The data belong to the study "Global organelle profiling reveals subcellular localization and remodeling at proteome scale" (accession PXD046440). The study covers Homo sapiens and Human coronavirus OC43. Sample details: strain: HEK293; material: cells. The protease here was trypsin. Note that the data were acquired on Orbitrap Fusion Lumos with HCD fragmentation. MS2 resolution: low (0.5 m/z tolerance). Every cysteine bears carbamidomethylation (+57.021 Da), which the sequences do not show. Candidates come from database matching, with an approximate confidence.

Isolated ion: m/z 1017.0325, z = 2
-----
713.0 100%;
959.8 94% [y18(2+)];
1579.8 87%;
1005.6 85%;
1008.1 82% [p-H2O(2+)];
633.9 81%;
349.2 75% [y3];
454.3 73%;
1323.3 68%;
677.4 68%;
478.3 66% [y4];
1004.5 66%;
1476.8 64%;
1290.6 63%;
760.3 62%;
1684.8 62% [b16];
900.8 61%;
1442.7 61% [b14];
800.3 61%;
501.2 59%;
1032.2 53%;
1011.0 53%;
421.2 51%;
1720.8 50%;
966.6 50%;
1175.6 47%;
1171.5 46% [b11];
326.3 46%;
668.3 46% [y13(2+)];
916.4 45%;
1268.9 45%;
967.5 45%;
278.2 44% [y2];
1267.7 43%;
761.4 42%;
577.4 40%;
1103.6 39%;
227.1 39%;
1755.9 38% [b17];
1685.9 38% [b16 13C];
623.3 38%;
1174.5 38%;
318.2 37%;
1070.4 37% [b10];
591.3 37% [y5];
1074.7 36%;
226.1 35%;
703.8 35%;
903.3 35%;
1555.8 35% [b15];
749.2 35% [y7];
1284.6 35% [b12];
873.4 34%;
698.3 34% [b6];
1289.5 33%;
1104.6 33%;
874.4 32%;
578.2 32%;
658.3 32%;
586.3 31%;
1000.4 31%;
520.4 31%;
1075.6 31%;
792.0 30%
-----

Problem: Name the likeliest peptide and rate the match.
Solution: DRLLAEETAATISAIEAMK, confident, 99%

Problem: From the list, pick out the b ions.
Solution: b6, b10, b11, b12, b14, b15, b16 and b17.

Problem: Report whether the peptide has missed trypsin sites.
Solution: Total missed: 1 (after R2).

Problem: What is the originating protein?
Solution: Myosin phosphatase Rho-interacting protein (MPRIP, Q6WCQ1, Homo sapiens), residues 758 to 776.

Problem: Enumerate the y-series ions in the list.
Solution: y2, y3, y4, y5, y7, y13 and y18.